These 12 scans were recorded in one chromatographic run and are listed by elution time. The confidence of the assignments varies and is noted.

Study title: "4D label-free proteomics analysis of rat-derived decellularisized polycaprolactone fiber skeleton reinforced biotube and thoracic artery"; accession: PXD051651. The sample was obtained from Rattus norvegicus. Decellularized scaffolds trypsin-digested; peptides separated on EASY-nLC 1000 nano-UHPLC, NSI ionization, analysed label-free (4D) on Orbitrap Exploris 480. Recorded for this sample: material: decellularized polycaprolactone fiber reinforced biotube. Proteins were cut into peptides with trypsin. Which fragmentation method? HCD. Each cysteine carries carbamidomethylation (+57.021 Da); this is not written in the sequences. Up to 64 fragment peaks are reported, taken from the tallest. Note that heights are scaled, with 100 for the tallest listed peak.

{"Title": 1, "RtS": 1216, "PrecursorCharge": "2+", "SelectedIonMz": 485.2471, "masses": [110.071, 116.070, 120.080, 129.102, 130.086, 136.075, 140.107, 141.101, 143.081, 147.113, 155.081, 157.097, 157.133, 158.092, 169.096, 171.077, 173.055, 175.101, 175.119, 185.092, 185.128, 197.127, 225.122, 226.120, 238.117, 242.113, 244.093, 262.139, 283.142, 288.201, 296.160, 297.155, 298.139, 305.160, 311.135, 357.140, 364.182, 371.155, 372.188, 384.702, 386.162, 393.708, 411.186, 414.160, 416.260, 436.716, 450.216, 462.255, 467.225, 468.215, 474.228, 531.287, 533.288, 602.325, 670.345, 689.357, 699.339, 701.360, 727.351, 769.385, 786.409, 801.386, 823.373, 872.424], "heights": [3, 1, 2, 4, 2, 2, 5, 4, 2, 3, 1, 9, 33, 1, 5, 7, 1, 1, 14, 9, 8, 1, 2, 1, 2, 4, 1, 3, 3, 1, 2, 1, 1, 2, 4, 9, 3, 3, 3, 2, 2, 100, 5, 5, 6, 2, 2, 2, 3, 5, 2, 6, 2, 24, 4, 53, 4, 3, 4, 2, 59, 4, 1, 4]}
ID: PAMHASLDK
Conf.: strong
Intensity explained: 9%
Marked peaks: 147.113 is y1; 262.139 is y2; 462.255 is y4; 533.288 is y5; 670.345 is y6; 801.386 is y7; 872.424 is y8; 436.716 is y8^2; 169.096 is b2; 298.139 is b6^2; 823.373 is b8; 129.102 is y1-H2O; 130.086 is y1-NH3; 141.101 is a2; 110.071 is immonium H

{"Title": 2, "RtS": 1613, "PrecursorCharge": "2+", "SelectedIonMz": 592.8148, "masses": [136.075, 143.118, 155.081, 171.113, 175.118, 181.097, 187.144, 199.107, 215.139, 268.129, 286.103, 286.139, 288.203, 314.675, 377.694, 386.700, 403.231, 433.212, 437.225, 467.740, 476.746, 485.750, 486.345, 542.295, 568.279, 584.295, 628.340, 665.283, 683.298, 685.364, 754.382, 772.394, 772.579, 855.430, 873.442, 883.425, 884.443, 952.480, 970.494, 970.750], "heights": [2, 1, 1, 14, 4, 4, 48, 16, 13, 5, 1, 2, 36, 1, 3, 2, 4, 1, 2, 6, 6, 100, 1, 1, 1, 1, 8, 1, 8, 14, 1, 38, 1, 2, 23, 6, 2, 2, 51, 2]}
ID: TLPTSGPQN(+0.98)LR
Conf.: very strong
Intensity explained: 92%
Marked peaks: 175.118 is y1; 288.203 is y2; 403.231 is y3; 628.340 is y5; 314.675 is y5^2; 685.364 is y6; 772.394 is y7; 386.700 is y7^2; 873.442 is y8; 437.225 is y8^2; 970.494 is y9; 485.750 is y9^2; 542.295 is y10^2; 215.139 is b2; 754.382 is y7-H2O; 377.694 is y7-H2O^2; 855.430 is y8-H2O; 952.480 is y9-H2O; 476.746 is y9-H2O^2; 187.144 is a2; 155.081 is internal GP; 171.113 is internal PT-CO; 181.097 is internal PT-H2O; 199.107 is internal PT; 268.129 is internal PTS-H2O; 286.139 is internal PTS

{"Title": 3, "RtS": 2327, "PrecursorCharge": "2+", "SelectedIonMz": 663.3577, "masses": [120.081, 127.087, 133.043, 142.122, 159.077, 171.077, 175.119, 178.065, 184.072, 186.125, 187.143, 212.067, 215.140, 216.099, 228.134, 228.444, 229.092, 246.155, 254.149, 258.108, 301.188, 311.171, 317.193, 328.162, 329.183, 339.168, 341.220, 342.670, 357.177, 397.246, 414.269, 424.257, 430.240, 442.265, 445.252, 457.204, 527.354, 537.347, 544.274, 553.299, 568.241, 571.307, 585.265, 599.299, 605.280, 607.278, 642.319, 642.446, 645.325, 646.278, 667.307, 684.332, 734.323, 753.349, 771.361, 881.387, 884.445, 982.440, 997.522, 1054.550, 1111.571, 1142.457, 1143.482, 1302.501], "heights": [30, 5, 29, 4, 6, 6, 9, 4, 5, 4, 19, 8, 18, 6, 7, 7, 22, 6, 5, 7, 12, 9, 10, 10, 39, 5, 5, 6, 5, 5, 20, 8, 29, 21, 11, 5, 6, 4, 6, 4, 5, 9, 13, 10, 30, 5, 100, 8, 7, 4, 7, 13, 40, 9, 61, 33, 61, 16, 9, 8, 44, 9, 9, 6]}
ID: LTGGLIEPDTPGR
Conf.: very strong
Intensity explained: 54%
Marked peaks: 175.119 is y1; 430.240 is y4; 642.319 is y6; 771.361 is y7; 884.445 is y8; 1054.550 is y10; 1111.571 is y11; 215.140 is b2; 329.183 is b4; 442.265 is b5; 997.522 is b10; 753.349 is y7-H2O; 254.149 is b3-H2O; 311.171 is b4-H2O; 424.257 is b5-H2O; 187.143 is a2; 301.188 is a4; 414.269 is a5; 159.077 is internal TG; 216.099 is internal TGG; 228.134 is internal GGL; 341.220 is internal GGLI

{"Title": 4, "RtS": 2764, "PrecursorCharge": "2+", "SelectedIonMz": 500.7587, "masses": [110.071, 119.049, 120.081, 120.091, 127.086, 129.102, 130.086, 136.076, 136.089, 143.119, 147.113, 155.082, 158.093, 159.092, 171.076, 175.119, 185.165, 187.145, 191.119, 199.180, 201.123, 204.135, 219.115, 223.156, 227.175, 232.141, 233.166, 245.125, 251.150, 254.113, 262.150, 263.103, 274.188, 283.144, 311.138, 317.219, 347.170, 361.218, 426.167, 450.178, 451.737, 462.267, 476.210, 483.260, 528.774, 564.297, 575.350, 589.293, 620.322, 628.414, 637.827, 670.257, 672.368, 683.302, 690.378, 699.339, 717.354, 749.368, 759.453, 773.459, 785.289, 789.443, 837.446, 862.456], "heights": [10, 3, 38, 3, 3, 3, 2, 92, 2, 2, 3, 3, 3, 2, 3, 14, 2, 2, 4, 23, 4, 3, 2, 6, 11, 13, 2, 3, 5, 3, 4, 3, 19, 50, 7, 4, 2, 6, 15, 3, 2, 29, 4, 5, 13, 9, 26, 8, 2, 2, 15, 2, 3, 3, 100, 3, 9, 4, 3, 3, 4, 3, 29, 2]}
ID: YFDITVSR
Conf.: very strong
Intensity explained: 63%
Marked peaks: 175.119 is y1; 262.150 is y2; 361.218 is y3; 462.267 is y4; 575.350 is y5; 690.378 is y6; 837.446 is y7; 311.138 is b2; 426.167 is b3; 158.093 is y1-NH3; 245.125 is y2-NH3; 672.368 is y6-H2O; 283.144 is a2; 201.123 is internal TV; 263.103 is internal FD; 120.081 is immonium F; 136.076 is immonium Y

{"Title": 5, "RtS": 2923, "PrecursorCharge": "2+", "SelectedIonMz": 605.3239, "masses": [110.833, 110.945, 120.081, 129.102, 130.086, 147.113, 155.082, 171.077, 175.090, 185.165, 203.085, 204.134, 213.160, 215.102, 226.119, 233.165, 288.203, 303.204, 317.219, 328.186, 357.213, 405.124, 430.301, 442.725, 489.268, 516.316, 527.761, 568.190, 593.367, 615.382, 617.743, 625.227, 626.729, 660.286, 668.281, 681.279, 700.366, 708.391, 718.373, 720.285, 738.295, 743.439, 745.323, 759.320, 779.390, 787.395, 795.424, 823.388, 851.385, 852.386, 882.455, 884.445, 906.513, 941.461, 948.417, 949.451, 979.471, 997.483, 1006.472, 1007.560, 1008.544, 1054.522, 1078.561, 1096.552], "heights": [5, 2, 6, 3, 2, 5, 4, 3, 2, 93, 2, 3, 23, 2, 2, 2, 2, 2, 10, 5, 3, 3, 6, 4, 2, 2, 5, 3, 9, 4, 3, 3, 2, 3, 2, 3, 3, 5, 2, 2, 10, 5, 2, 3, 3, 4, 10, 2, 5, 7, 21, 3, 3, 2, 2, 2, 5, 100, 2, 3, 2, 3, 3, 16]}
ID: LVDSSDYLGIK
Conf.: very strong
Intensity explained: 68%
Marked peaks: 147.113 is y1; 317.219 is y3; 430.301 is y4; 593.367 is y5; 708.391 is y6; 795.424 is y7; 882.455 is y8; 997.483 is y9; 1096.552 is y10; 213.160 is b2; 328.186 is b3; 129.102 is y1-H2O; 130.086 is y1-NH3; 979.471 is y9-H2O; 185.165 is a2; 215.102 is internal VD; 405.124 is internal DSSD

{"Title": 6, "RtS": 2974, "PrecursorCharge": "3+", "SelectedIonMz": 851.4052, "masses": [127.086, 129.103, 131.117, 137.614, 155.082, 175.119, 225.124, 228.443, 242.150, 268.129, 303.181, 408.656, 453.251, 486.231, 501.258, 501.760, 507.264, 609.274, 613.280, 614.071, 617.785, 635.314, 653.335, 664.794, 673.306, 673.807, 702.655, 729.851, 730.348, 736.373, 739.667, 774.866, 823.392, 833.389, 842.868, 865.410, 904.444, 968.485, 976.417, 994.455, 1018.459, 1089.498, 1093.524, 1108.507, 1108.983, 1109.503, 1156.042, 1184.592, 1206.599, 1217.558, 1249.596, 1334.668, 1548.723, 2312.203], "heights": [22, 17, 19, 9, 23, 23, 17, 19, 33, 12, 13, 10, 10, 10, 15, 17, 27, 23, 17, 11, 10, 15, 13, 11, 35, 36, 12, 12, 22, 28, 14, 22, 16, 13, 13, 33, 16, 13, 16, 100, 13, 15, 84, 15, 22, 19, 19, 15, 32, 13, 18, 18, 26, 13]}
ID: LQEDKEQM(+15.99)AQQLVEETQGFQR via the M+1 peak
Conf.: strong
Intensity explained: 54%
Marked peaks: 175.119 is y1; 303.181 is y2; 507.264 is y4; 635.314 is y5; 736.373 is y6; 865.410 is y7; 994.455 is y8; 1093.524 is y9; 1206.599 is y10; 1334.668 is y11; 242.150 is b2; 1018.459 is b8; 1089.498 is b9; 1217.558 is b10; 609.274 is b10^2; 673.306 is b11^2; 729.851 is b12^2; 225.124 is b2-NH3; 664.794 is b11-NH3^2; 673.807 is b11^2+i; 730.348 is b12^2+i

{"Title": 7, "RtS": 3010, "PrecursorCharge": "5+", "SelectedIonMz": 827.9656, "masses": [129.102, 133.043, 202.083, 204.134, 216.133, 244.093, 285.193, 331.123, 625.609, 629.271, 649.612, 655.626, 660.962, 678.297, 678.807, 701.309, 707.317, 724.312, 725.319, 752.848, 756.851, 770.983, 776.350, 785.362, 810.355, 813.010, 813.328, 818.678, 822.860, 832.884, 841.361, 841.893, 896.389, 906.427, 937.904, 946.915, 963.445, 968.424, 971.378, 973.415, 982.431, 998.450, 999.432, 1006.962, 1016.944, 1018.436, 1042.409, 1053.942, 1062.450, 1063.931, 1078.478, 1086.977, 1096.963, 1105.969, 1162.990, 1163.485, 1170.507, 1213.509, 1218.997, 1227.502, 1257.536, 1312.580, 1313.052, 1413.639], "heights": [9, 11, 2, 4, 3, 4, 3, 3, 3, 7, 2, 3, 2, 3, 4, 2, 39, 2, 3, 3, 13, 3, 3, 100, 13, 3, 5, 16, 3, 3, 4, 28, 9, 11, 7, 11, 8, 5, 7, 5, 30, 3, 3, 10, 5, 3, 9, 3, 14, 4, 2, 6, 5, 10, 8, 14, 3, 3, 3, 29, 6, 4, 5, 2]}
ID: SGNCYLDIRPRGDN(+0.98)GDTACSNEIGVGVSKASCCCSLGK
Conf.: strong
Intensity explained: 82%
Marked peaks: 204.134 is y2; 724.312 is y6; 971.378 is y8; 1042.409 is y9; 1170.507 is y10; 1257.536 is y11; 629.271 is y11^2; 678.807 is y12^2; 1413.639 is y13; 707.317 is y13^2; 756.851 is y14^2; 785.362 is y15^2; 906.427 is y17^2; 963.445 is y18^2; 1006.962 is y19^2; 1086.977 is y20^2; 752.848 is b13^2; 810.355 is b14^2; 896.389 is b16^2; 946.915 is b17^2; 982.431 is b18^2; 1062.450 is b19^2; 1105.969 is b20^2; 1162.990 is b21^2; 1227.502 is b22^2; 818.678 is b22^3; 129.102 is y1-H2O; 776.350 is y15-H2O^2; 998.450 is y19-NH3^2; 1078.478 is y20-NH3^2; 937.904 is b17-H2O^2; 973.415 is b18-H2O^2; 1053.942 is b19-NH3^2; 1096.963 is b20-H2O^2; 1218.997 is b22-NH3^2; 202.083 is internal SN; 216.133 is internal SK; 244.093 is internal NE; 331.123 is internal SNE; 133.043 is immonium C(cam); 1163.485 is b21^2+i

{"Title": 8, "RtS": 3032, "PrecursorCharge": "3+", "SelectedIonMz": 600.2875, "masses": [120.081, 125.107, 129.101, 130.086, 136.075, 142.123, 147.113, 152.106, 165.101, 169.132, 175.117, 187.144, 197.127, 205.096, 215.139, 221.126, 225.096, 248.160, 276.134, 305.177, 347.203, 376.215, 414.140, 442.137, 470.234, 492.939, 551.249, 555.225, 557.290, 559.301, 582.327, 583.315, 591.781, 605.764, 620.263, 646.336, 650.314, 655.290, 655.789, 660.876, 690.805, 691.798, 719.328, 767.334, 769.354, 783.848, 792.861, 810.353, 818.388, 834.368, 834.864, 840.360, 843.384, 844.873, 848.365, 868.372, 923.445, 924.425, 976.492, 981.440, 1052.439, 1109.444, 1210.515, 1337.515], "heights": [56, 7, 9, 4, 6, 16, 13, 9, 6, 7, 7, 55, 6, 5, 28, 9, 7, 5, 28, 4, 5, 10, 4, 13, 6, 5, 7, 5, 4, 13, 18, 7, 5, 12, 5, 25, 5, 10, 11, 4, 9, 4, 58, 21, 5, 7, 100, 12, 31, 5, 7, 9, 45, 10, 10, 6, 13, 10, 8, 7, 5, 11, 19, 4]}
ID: LTFGAVTGPDPSEEAGTK plus a sodium ion in place of a proton (+21.982 Da), site not determined
Conf.: strong
Marked peaks: 147.113 is y1; 248.160 is y2; 305.177 is y3; 376.215 is y4; 818.388 is y8; 1052.439 is y10; 1210.515 is y12; 605.764 is y12^2; 655.290 is y13^2; 690.805 is y14^2; 719.328 is y15^2; 792.861 is y16^2; 843.384 is y17^2; 215.139 is b2; 129.101 is y1-H2O; 130.086 is y1-NH3; 783.848 is y16-H2O^2; 834.368 is y17-H2O^2; 834.864 is y17-NH3^2; 197.127 is b2-H2O; 187.144 is a2; 205.096 is internal FG; 276.134 is internal FGA; 120.081 is immonium F; 655.789 is y13^2+i

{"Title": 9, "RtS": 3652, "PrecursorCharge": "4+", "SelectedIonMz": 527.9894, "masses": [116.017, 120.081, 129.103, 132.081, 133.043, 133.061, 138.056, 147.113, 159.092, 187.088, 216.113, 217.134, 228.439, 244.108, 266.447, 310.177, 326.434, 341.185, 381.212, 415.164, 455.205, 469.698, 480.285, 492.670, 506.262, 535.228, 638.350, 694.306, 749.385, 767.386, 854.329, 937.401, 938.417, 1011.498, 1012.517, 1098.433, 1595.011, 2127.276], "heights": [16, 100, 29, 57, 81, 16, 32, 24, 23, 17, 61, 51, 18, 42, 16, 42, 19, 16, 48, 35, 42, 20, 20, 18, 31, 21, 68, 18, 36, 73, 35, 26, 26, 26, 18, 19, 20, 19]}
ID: GWGPHCEICPFEGTVAYK via the M+1 peak
Conf.: very strong
Intensity explained: 55%
Marked peaks: 147.113 is y1; 310.177 is y2; 381.212 is y3; 480.285 is y4; 638.350 is y6; 767.386 is y7; 506.262 is y9^2; 244.108 is b2; 937.401 is b8; 129.103 is y1-H2O; 749.385 is y7-H2O; 216.113 is a2; 120.081 is immonium F; 133.043 is immonium C(cam); 159.092 is immonium W

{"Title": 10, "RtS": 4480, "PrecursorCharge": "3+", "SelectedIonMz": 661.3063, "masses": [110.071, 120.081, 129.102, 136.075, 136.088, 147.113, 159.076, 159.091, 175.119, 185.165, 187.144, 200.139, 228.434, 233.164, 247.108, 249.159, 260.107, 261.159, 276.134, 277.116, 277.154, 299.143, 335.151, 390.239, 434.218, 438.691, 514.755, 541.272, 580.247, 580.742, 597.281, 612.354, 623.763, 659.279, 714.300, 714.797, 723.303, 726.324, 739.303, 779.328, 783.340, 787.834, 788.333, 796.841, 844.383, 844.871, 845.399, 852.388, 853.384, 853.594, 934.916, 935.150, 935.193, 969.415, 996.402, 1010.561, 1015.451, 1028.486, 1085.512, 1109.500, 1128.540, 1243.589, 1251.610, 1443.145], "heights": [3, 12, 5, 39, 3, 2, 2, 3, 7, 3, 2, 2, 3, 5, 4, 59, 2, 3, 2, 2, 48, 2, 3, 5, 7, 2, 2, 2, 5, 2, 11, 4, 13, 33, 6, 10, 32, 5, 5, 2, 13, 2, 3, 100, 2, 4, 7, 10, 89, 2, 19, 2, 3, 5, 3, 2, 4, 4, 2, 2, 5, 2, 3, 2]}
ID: LYIFQASPADAGEYVCR, carrying a sodium ion in place of a proton (+21.982 Da) at an undetermined site
Conf.: strong
Marked peaks: 175.119 is y1; 335.151 is y2; 434.218 is y3; 597.281 is y4; 299.143 is y4^2; 726.324 is y5; 783.340 is y6; 580.247 is y10^2; 623.763 is y11^2; 659.279 is y12^2; 723.303 is y13^2; 796.841 is y14^2; 853.384 is y15^2; 934.916 is y16^2; 277.154 is b2; 390.239 is b3; 1128.540 is b10; 714.300 is y13-H2O^2; 714.797 is y13-NH3^2; 787.834 is y14-H2O^2; 788.333 is y14-NH3^2; 844.383 is y15-H2O^2; 844.871 is y15-NH3^2; 249.159 is a2; 159.076 is internal AS; 233.164 is internal IF-CO; 260.107 is internal VC; 261.159 is internal IF; 276.134 is internal FQ; 120.081 is immonium F; 136.075 is immonium Y

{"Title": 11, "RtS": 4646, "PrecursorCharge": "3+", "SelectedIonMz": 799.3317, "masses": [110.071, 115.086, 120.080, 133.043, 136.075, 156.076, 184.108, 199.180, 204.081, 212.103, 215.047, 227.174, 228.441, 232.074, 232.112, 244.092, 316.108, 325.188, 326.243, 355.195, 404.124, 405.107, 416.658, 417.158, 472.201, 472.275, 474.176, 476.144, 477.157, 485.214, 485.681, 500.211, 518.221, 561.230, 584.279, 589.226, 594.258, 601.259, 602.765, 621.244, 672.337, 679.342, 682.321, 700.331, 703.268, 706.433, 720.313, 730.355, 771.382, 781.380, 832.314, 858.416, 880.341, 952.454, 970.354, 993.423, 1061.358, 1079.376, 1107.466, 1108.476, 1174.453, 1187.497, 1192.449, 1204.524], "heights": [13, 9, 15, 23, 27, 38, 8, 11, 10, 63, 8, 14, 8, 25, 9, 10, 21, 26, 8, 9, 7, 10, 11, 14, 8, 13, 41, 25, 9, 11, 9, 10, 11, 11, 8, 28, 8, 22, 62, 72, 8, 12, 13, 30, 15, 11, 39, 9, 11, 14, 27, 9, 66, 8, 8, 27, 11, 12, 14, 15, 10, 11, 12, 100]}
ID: ACEDINECSLPNICVFGTCH
Conf.: very strong
Intensity explained: 74%
Marked peaks: 156.076 is y1; 316.108 is y2; 417.158 is y3; 474.176 is y4; 621.244 is y5; 720.313 is y6; 880.341 is y7; 993.423 is y8; 1107.466 is y9; 1204.524 is y10; 602.765 is y10^2; 232.074 is b2; 476.144 is b4; 589.226 is b5; 703.268 is b6; 832.314 is b7; 1079.376 is b9; 1192.449 is b10; 1187.497 is y10-NH3; 594.258 is y10-NH3^2; 1061.358 is b9-H2O; 1174.453 is b10-H2O; 204.081 is a2; 561.230 is a5; 184.108 is internal PN-CO; 212.103 is internal PN; 244.092 is internal NE; 325.188 is internal LPN; 404.124 is internal NEC; 405.107 is internal CED; 472.201 is internal EDIN; 485.214 is internal PNIC; 110.071 is immonium H; 120.080 is immonium F; 133.043 is immonium C(cam); 1108.476 is y9+i

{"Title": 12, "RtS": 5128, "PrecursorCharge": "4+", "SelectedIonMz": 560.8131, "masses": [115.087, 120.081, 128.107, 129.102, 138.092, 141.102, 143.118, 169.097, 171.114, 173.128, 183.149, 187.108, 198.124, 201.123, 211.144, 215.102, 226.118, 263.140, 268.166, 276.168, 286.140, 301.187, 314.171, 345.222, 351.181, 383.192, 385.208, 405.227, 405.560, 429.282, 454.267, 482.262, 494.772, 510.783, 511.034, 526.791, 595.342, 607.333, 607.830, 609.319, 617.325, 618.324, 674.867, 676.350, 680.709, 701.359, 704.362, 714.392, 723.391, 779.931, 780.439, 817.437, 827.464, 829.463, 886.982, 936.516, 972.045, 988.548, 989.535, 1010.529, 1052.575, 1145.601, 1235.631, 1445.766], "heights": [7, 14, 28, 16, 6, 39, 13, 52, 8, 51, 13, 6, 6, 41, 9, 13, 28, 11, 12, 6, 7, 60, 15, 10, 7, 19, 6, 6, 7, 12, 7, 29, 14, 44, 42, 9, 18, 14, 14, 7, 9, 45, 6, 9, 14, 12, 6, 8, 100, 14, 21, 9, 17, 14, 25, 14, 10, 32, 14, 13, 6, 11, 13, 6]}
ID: no confident match